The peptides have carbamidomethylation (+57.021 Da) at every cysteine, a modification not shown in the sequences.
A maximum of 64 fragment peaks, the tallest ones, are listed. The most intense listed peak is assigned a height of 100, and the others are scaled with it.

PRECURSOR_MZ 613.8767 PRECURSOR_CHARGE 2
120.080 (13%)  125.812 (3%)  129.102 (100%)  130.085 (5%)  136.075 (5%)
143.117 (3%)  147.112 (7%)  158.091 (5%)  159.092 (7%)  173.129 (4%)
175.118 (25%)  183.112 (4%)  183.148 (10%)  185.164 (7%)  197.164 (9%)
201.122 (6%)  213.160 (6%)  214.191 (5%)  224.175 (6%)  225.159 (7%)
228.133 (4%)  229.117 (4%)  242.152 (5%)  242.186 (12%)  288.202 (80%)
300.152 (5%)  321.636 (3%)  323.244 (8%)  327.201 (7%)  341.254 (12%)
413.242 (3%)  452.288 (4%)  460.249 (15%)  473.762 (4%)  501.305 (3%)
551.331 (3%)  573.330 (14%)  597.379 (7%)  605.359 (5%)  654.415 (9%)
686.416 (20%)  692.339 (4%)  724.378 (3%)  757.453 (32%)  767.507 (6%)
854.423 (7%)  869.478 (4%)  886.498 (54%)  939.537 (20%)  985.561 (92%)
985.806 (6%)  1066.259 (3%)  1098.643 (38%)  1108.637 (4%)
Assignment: KLVEALLGDLR
Confidence: 0.99
Alternatives: none close
Modifications: none | Calculated mass: 1225.7394 Da | Precursor error: -0.5 ppm | Matched intensity: 68% | Cleavages seen: 9 of 10 | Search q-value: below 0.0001 | From protein: Monensin-resistant homolog 2 (mon-2, Q19338) | Neutral mass: 1225.739 Da
Matched peaks:
y1-NH3	158.091
y1	175.118
internal LV-CO	185.164
internal VE-CO	201.122
internal LV	213.160
a2	214.191
b2-H2O	224.175
b2-NH3	225.159
internal VE	229.117
b2	242.186
y2	288.202
internal VEA	300.152
b3-H2O	323.244
b3	341.254
b4-H2O	452.288
y4	460.249
y5	573.330
precursor-NH3^2	605.359
b6	654.415
y6	686.416
y7	757.453
b7	767.507
y8-NH3	869.478
y8	886.498
b9	939.537
y9	985.561
y10	1098.643

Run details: Organism: Caenorhabditis elegans. Sample conditions: material: embryos; treatment: heat stress (26 °C); extract: GFP-Trap immunoprecipitation. Protein digestion was performed with trypsin. Recorded with HCD fragmentation (instrument: Orbitrap Exploris 480).